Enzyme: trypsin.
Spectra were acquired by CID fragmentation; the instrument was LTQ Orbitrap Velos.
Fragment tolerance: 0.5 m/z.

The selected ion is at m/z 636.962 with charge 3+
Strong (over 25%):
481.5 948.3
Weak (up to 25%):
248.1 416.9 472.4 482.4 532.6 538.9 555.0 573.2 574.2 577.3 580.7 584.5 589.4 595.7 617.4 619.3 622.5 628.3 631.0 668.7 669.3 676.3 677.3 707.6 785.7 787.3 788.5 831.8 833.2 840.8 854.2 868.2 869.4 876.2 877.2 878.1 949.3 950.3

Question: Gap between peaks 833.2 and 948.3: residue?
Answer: The observed gap, 115.1, agrees with the residue mass of aspartate (D), 115.0.

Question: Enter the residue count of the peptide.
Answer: The peptide is 13 residues long.

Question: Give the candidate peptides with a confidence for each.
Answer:
#1 [+229.1629]-C[+125.0477]DMEDERVVSSER (99%)

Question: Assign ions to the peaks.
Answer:
577.3 y5
416.9 y7^2+
481.5 y8^2+
668.7 y11^2+
573.2 b2
833.2 b4
948.3 b5
617.4 b7^2+
868.2 b12^2+
574.2 b2 isotope
949.3 b5 isotope

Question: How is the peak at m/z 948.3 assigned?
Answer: Ion b5 is the peak at m/z 948.3: the first 5 residues (CDMED), charge 1+.